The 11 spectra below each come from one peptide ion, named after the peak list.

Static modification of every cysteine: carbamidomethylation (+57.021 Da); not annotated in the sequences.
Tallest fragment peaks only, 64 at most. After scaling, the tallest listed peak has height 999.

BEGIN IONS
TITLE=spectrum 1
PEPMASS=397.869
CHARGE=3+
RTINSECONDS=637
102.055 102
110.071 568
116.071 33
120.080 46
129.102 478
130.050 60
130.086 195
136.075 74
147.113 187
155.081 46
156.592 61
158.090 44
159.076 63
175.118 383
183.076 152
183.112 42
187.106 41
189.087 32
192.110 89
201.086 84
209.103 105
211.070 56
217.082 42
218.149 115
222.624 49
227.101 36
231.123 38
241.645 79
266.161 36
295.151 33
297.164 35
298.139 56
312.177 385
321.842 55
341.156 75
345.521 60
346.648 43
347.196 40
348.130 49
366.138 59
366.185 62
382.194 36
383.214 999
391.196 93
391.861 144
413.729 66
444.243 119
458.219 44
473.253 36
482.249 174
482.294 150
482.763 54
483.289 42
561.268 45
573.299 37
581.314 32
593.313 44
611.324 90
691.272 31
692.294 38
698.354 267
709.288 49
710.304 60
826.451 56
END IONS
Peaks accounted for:
175.118  y1
312.177  y2
156.592  y2++
383.214  y3
192.110  y3++
241.645  y4++
611.324  y5
698.354  y6
826.451  y7
413.729  y7++
321.842  y8+++
345.521  y9+++
366.138  b3
710.304  b6
158.090  y1-NH3
295.151  y2-NH3
366.185  y3-NH3
593.313  y5-H2O
473.253  y8-H2O++
211.070  b2-H2O
348.130  b3-H2O
692.294  b6-H2O
130.050  a1
201.086  a2
391.861  p-H2O+++
189.087  int(SE-CO)
209.103  int(AH)
217.082  int(SE)
266.161  int(HK)
444.243  int(KSEV)
102.055  imm E
110.071  imm H
Match: (ac)-DAHKSEVAHR (99%)
Elemental formula: C49H78N18O17
Explained intensity: 62%
Protein match: Albumin (ALB, P02768)
Neutral mass: 1190.585 Da

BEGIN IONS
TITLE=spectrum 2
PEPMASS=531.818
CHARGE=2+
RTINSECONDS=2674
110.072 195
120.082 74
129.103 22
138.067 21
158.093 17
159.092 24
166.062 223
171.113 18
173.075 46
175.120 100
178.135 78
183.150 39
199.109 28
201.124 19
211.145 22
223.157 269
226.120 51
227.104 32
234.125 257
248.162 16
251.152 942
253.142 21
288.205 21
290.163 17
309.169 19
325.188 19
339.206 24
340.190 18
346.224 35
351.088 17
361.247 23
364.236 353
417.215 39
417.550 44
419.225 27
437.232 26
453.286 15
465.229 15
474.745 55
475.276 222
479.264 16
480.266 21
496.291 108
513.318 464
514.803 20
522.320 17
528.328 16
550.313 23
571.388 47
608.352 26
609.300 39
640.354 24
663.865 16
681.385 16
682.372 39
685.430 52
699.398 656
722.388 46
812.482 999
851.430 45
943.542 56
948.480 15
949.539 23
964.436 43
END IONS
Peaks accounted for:
175.120  y1
288.205  y2
513.318  y4
699.398  y5
812.482  y6
949.539  y7
475.276  y7++
251.152  b2
364.236  b3
550.313  b4
158.093  y1-NH3
496.291  y4-NH3
682.372  y5-NH3
346.224  b3-H2O
223.157  a2
522.320  a4
226.120  int(PQ)
339.206  int(PQL)
437.232  int(HLW)
110.072  imm H
159.092  imm W
Match: LHLWPQLR (99%)
Elemental formula: C51H79N15O10
Explained intensity: 73%
Protein match: Long-chain fatty acid transport protein 3 (SLC27A3, Q5K4L6)
Neutral mass: 1061.621 Da

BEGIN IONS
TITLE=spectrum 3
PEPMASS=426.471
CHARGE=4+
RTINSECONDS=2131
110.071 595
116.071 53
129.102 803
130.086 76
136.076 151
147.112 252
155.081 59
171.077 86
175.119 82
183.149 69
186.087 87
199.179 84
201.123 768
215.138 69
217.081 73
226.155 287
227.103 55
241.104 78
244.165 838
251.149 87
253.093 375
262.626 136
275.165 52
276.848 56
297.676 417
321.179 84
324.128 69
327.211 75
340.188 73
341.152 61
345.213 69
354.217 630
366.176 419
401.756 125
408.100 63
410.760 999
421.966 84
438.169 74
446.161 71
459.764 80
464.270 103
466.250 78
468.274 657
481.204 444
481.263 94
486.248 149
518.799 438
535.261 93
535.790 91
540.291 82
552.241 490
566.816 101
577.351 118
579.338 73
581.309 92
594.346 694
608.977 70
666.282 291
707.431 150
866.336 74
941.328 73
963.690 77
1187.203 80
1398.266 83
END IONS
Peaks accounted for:
147.112  y1
244.165  y2
594.346  y5
297.676  y5++
707.431  y6
354.217  y6++
410.760  y7++
468.274  y8++
518.799  y9++
366.176  b3
481.204  b4
241.104  b4++
552.241  b5
666.282  b6
129.102  y1-H2O
130.086  y1-NH3
226.155  y2-H2O
459.764  y8-NH3++
566.816  y10-H2O++
201.123  a2
421.966  p-NH3++++
186.087  int(AN)
217.081  int(TD)
251.149  int(LH)
253.093  int(HD)
324.128  int(HDA)
327.211  int(IGR)
438.169  int(HDAN)
464.270  int(IGRH)
110.071  imm H
Match: DLHDANTDLIGRHPK isolated at M+1 (90%)
Elemental formula: C72H116N24O24
Explained intensity: 79%
Protein match: Monocarboxylate transporter 1 (SLC16A1, P53985)
Neutral mass: 1701.855 Da (M+1 peak)

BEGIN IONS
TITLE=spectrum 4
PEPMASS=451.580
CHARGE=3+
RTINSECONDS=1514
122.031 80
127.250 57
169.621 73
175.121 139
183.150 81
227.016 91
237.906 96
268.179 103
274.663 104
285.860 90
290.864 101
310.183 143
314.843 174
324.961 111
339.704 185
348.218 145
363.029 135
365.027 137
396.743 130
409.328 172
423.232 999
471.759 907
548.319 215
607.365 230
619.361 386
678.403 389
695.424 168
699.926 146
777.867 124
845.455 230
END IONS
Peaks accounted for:
175.121  y1
548.319  y5
274.663  y5++
619.361  y6
310.183  y6++
845.455  y8
423.232  y8++
471.759  y9++
183.150  a2
Match: PLEAPPEAGSTKR (90%)
Elemental formula: C58H97N17O20
Explained intensity: 52%
Protein match: RNA-binding protein Nova-1 (NOVA1, P51513)
Neutral mass: 1351.718 Da

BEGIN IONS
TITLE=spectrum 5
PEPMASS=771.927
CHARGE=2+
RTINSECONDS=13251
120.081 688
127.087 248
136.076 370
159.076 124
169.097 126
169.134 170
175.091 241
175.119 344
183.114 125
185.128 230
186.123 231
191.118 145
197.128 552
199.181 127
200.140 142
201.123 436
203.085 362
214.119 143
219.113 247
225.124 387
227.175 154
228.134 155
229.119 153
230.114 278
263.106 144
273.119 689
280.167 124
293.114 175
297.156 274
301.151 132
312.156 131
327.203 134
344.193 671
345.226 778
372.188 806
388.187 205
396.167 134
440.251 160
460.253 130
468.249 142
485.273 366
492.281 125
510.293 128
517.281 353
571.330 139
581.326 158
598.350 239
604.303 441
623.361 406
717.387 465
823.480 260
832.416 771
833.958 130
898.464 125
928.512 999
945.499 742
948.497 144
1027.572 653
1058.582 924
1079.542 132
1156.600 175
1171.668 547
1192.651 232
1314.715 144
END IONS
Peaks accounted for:
175.119  y1
345.226  y3
460.253  y4
517.281  y5
604.303  y6
717.387  y7
832.416  y8
945.499  y9
1058.582  y10
1171.668  y11
159.076  b2
273.119  b3
372.188  b4
485.273  b5
598.350  b6
468.249  b5-NH3
581.326  b6-NH3
344.193  a4
183.114  int(LS-H2O)
186.123  int(NV-CO)
199.181  int(IL-CO)
201.123  int(LS)
214.119  int(NV)
227.175  int(IL)
229.119  int(LD)
301.151  int(SNV)
327.203  int(NVI)
Match: ASNVILLDLSGN(deam)GLR (99%)
Elemental formula: C66H115N19O23
Explained intensity: 52%
Protein match: Leucine-rich repeat-containing protein 25 (LRRC25, Q8N386)
Neutral mass: 1541.839 Da

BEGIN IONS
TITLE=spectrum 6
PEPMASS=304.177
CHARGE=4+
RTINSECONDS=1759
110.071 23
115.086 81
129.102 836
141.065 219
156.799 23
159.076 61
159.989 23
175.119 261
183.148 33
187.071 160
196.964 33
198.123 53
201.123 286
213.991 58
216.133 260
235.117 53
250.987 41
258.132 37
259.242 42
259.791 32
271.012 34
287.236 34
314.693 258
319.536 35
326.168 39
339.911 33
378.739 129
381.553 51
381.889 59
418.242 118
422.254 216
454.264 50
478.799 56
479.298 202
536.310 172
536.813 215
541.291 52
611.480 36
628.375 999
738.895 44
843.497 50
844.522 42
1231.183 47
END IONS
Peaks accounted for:
175.119  y1
418.242  y3
628.375  y5
314.693  y5++
378.739  y6++
843.497  y7
422.254  y7++
478.799  y8++
319.536  y8+++
536.310  y9++
381.553  y10+++
115.086  a2
159.076  int(AD-CO)
187.071  int(AD)
198.123  int(SK-H2O)
201.123  int(LS)
216.133  int(SK)
326.168  int(PID)
454.264  int(KPID)
381.889  y10+++ iso1
536.813  y9++ iso1
Match: AADLSKPIDKR (99%)
Elemental formula: C52H92N16O17
Explained intensity: 65%
Protein match: WD repeat-containing protein 20 (WDR20, Q8TBZ3)
Neutral mass: 1212.679 Da

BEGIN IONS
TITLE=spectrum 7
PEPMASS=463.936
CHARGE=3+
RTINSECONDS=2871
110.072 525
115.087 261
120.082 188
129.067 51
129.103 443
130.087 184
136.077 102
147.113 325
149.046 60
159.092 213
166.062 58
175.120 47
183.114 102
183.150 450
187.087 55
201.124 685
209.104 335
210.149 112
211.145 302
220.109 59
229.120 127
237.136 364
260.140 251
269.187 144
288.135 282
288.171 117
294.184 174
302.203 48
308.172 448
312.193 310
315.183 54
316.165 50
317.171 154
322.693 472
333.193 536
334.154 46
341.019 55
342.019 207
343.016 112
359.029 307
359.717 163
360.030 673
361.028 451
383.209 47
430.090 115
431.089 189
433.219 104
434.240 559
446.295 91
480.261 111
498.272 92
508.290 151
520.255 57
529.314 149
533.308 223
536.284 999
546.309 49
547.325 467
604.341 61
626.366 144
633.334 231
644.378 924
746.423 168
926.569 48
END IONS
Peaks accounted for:
147.113  y1
333.193  y2
434.240  y3
547.325  y4
644.378  y5
322.693  y5++
229.120  b2
536.284  b5
633.334  b6
317.171  b6++
746.423  b7
129.103  y1-H2O
130.087  y1-NH3
315.183  y2-H2O
316.165  y2-NH3
529.314  y4-H2O
626.366  y5-H2O
201.124  a2
508.290  a5
183.150  int(PL-CO)
209.104  int(HA)
211.145  int(PL)
237.136  int(VH)
260.140  int(TW-CO)
288.135  int(TW)
294.184  int(PLT-H2O)
308.172  int(VHA)
312.193  int(PLT)
498.272  int(PLTW)
110.072  imm H
159.092  imm W
Match: DLVHAPLPLTWK (99%)
Elemental formula: C67H104N16O16
Explained intensity: 70%
Protein match: Kinesin-like protein KIF7 (KIF7, Q2M1P5)
Neutral mass: 1388.786 Da

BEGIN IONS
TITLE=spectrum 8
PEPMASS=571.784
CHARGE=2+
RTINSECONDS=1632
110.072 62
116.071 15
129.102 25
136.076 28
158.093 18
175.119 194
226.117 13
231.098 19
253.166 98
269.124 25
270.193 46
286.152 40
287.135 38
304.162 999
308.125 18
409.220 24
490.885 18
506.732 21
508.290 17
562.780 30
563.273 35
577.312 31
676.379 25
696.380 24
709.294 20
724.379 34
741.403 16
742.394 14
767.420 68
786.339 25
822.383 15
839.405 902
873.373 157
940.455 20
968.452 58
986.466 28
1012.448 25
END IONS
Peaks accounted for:
175.119  y1
304.162  y2
786.339  y6
873.373  y7
270.193  b2
577.312  b5
724.379  b6
839.405  b7
968.452  b8
158.093  y1-NH3
286.152  y2-H2O
287.135  y2-NH3
1012.448  y8-NH3
506.732  y8-NH3++
253.166  b2-NH3
822.383  b7-NH3
696.380  a6
940.455  a8
562.780  p-H2O++
563.273  p-NH3++
308.125  int(SGY)
136.076  imm Y
Match: IRSGYFDER (99%)
Elemental formula: C50H75N15O16
Explained intensity: 88%
Protein match: Creatine kinase U-type, mitochondrial (CKMT1A, P12532)
Neutral mass: 1141.553 Da

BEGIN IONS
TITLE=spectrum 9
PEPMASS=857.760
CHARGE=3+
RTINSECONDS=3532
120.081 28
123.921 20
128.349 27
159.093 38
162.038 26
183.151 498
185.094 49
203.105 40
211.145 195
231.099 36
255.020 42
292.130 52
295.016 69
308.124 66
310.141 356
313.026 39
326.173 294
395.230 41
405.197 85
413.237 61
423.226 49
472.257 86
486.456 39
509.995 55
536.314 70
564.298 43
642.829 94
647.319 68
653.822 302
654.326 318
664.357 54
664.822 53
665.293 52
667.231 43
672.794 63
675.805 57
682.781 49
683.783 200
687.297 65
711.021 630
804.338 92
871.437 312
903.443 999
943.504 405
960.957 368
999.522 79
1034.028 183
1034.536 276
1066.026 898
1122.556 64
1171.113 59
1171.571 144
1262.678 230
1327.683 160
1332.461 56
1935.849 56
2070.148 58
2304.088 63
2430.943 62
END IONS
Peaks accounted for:
647.319  y5
943.504  y8
472.257  y8++
1327.683  y11
903.443  y15++
960.957  y16++
1066.026  y18++
231.099  b2
1034.028  y18-CH4SO++
310.141  b3-H2O
423.226  b4-H2O
203.105  a2
326.173  int(PID)
536.314  int(PLPID)
120.081  imm F
159.093  imm W
1034.536  y18-CH4SO++ iso1
Match: ETPLPIDPSM(ox)FPTWPAKSEQQR (90%)
Elemental formula: C115H175N29O36S
Explained intensity: 48%
Neutral mass: 2570.258 Da

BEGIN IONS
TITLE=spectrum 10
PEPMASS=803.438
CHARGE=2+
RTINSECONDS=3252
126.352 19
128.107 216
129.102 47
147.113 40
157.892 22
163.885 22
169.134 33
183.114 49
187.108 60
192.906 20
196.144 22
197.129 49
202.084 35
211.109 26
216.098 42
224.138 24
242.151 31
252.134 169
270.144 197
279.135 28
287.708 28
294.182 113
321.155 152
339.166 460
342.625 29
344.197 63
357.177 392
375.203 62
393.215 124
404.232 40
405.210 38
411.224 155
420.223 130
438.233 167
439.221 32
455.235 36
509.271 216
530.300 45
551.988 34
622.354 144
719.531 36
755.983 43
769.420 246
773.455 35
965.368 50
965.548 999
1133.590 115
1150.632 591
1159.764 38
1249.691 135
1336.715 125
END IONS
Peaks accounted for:
147.113  y1
294.182  y2
509.271  y4
622.354  y5
769.420  y6
965.548  y8
1150.632  y10
1249.691  y11
1336.715  y12
270.144  b2
357.177  b3
129.102  y1-H2O
405.210  y3-NH3
1133.590  y10-NH3
252.134  b2-H2O
339.166  b3-H2O
438.233  b4-H2O
439.221  b4-NH3
128.107  a1
242.151  a2
169.134  int(PV-CO)
187.108  int(SV)
197.129  int(PV)
202.084  int(NS)
216.098  int(SQ)
344.197  int(PVF)
Match: (ac)-LNSVGQPVFLSQFK (99%)
Elemental formula: C75H116N18O21
Explained intensity: 79%
Protein match: Methyltransferase-like protein 22 (METTL22, Q9BUU2)
Neutral mass: 1604.861 Da

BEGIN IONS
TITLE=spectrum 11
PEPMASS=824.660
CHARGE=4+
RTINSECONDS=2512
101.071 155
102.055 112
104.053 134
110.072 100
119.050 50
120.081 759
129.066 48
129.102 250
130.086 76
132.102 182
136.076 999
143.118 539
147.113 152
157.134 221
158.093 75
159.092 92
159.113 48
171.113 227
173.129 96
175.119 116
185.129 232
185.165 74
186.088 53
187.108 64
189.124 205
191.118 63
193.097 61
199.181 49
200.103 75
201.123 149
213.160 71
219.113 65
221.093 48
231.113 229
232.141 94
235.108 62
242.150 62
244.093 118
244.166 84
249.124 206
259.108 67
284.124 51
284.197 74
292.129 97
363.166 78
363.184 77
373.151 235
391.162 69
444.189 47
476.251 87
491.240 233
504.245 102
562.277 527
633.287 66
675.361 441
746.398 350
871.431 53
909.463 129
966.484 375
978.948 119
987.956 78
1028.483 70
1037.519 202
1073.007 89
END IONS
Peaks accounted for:
175.119  y1
232.141  y2
363.184  y3
491.240  y4
562.277  y5
675.361  y6
746.398  y7
909.463  y8
966.484  y9
1037.519  y10
129.066  b2
244.093  b3
391.162  b4
504.245  b5
633.287  b6
987.956  b17++
1073.007  b19++
158.093  y1-NH3
373.151  b4-H2O
978.948  b17-H2O++
1028.483  b18-H2O++
101.071  a2
363.166  a4
476.251  a5
143.118  int(VA-CO)
157.134  int(AI-CO)
171.113  int(VA)
173.129  int(TV-CO)
185.129  int(AI)
186.088  int(AN)
193.097  int(GY-CO)
200.103  int(AQ)
201.123  int(TV)
221.093  int(GY)
235.108  int(YA)
242.150  int(LQ)
284.197  int(VAI)
292.129  int(AGY)
102.055  imm E
104.053  imm M
120.081  imm F
136.076  imm Y
Match: AGDFLEANYMNLQRSYTVAIAGYALAQMGR isolated at M+1 (90%)
Elemental formula: C145H224N40O44S2
Explained intensity: 78%
Protein match: Complement C3 (C3, P01024)
Neutral mass: 3294.611 Da (M+1 peak)

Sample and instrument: The sample comes from Homo sapiens. Cleavage enzyme: trypsin. Fragmented using HCD.